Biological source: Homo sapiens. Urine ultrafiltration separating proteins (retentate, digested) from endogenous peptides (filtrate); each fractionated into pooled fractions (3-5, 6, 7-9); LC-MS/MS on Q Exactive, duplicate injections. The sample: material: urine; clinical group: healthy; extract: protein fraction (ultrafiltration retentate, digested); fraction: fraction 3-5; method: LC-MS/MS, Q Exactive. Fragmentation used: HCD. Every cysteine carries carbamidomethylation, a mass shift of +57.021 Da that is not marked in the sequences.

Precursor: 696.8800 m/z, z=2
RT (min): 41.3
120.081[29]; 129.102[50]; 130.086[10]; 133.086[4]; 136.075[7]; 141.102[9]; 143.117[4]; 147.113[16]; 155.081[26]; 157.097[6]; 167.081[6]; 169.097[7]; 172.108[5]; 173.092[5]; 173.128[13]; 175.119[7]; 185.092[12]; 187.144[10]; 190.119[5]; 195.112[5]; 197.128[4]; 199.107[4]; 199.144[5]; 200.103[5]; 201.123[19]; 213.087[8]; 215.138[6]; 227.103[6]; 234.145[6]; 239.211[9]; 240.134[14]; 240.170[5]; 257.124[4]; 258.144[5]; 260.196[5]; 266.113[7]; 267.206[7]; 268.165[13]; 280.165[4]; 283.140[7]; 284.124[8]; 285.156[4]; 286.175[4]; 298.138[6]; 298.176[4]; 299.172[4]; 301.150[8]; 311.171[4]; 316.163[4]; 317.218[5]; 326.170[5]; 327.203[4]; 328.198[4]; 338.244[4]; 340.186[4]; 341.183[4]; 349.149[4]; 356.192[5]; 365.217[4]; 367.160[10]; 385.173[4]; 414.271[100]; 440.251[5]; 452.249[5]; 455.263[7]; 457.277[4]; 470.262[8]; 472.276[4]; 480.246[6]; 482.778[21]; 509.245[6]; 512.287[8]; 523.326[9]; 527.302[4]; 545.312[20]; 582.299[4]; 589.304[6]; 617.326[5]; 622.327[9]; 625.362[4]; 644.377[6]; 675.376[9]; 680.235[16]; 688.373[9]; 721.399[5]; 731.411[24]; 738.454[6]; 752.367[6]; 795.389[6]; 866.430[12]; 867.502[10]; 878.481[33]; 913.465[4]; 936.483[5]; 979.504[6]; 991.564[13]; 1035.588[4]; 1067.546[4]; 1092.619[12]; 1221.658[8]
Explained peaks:
120.081 → Imm-F
129.102 → y(1)-H2O
130.086 → y(1)-NH3
147.113 → y(1)
172.108 → b(1)
260.196 → y(2)
268.165 → internal PGL
283.140 → b(2)-H2O
284.124 → b(2)-NH3
301.150 → b(2)
317.218 → y(3)
385.173 → b(3)-NH3
414.271 → y(4)
545.312 → y(5)
644.377 → y(6)
688.373 → precursor-NH3++
731.411 → y(7)
878.481 → y(8)
991.564 → y(9)
1092.619 → y(10)
1221.658 → y(11)
Potential peptides:
* [Carbamyl]-KETLFSVMPGLK [high, 99%]
Elemental formula: C63H105N15O18S
Cleavages seen: 11 of 11
Protein's organism: Homo sapiens
Measured neutral mass: 1391.745 Da
Order taken from the database: none